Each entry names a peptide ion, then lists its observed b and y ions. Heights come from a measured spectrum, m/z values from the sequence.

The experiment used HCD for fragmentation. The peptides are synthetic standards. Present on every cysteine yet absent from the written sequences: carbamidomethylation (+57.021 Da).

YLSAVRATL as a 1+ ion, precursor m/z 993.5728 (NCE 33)
277.15	29	b2
364.19	26	b3
435.22	32	b4
460.29	22	y4
534.29	25	b5
630.39	11	y6
690.39	100	b6
717.43	11	y7
761.43	16	b7
862.48	32	b8

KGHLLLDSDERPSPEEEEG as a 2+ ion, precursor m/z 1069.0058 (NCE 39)
186.12	20	b2
323.18	81	b3
436.27	71	b4
549.35	39	b5
662.43	9	b6
689.26	32	y6
777.46	14	b7
873.35	18	y8
1029.45	36	y9
1158.49	100	y10
1360.55	29	y12

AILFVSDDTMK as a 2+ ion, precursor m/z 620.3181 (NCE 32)
147.11	11	y1
185.13	92	b2
278.15	6	y2
298.21	42	b3
379.20	13	y3
445.28	8	b4
494.23	14	y4
609.25	12	y5
696.29	70	y6
795.36	100	y7
942.42	91	y8
1055.51	67	y9

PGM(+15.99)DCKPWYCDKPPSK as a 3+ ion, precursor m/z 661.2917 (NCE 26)
147.11	36	y1
155.08	40	b2
234.14	8	y2
302.12	33	b3
331.20	16	y3
353.14	19	b6(2+)
416.21	11	y7(2+)
417.14	74	b4
428.25	83	y4
494.70	30	b8(2+)
497.74	24	y8(2+)
556.35	81	y5
576.24	22	b9(2+)
577.17	9	b5
639.30	82	y10(2+)
671.37	25	y6
703.35	18	y11(2+)
705.27	41	b6
713.76	67	b11(2+)
777.81	25	b12(2+)
783.37	92	y12(2+)
826.34	12	b13(2+)
831.40	56	y7
840.88	46	y13(2+)
914.40	39	y14(2+)
918.38	19	b15(2+)
942.91	100	y15(2+)
994.47	33	y8
1277.60	22	y10

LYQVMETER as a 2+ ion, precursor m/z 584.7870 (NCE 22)
175.12	4	y1
277.15	52	b2
304.16	3	y2
333.15	4	y5(2+)
405.21	69	y3
405.21	69	b3
446.71	51	y7(2+)
504.28	22	b4
528.24	24	y8(2+)
534.25	27	y4
635.32	6	b5
665.29	75	y5
764.36	83	y6
764.36	83	b6
865.41	2	b7
892.42	100	y7
994.46	1	b8
1055.48	11	y8

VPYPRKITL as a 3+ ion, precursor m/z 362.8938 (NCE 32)
132.10	7	y1
197.13	2	b2
233.15	7	y2
364.24	12	y6(2+)
371.22	1	b6(2+)
445.78	6	y7(2+)
474.33	2	y4
494.30	7	y8(2+)
630.43	4	y5
727.48	100	y6
741.44	1	b6
890.55	21	y7

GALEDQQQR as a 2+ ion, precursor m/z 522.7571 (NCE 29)
129.07	9	b2
175.12	26	y1
242.15	29	b3
303.18	16	y2
371.19	5	b4
402.19	3	y6(2+)
431.24	18	y3
458.73	24	y7(2+)
559.29	32	y4
674.32	100	y5
803.36	85	y6
916.45	20	y7